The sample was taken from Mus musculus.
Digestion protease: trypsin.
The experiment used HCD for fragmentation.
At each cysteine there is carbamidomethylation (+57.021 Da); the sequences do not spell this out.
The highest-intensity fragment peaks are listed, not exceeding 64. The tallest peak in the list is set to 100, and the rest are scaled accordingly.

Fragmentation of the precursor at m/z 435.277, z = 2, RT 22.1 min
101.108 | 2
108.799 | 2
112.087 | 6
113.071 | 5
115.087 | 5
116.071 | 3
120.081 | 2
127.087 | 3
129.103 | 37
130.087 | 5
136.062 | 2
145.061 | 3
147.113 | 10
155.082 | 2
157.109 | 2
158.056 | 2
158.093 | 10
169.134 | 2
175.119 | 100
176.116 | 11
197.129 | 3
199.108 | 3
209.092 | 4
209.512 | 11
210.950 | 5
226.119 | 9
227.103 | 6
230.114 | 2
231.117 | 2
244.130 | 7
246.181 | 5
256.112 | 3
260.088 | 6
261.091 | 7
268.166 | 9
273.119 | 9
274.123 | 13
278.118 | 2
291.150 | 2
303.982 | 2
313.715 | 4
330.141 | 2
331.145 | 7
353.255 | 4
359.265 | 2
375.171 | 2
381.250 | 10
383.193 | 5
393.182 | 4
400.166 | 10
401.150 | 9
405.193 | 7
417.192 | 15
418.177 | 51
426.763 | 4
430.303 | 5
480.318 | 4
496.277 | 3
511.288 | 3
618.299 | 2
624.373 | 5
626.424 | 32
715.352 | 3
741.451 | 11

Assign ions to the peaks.
101.108 a1, 129.103 y1-18, 130.087 y1-17, 147.113 y1, 226.119 b2-18, 227.103 b2-17, 244.130 b2, 246.181 y2, 268.166 int PVA, 313.715 y6^2, 359.265 y3, 381.250 int PVAI, 383.193 int DPVA, 426.763 parent-17^2, 430.303 y4, 480.318 int PVAIV, 511.288 b5, 624.373 b6, 626.424 y6, 741.451 y7

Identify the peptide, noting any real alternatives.
KDPVAIVK
Probability correct: 0.99

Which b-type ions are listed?
b2, b5 and b6.

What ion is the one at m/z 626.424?
The ion at m/z 626.424 is y6, corresponding to the last 6 residues (PVAIVK), charge 1+.

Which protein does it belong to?
Large ribosomal subunit protein uL13m (Mrpl13, Q9D1P0), residues 98 to 105.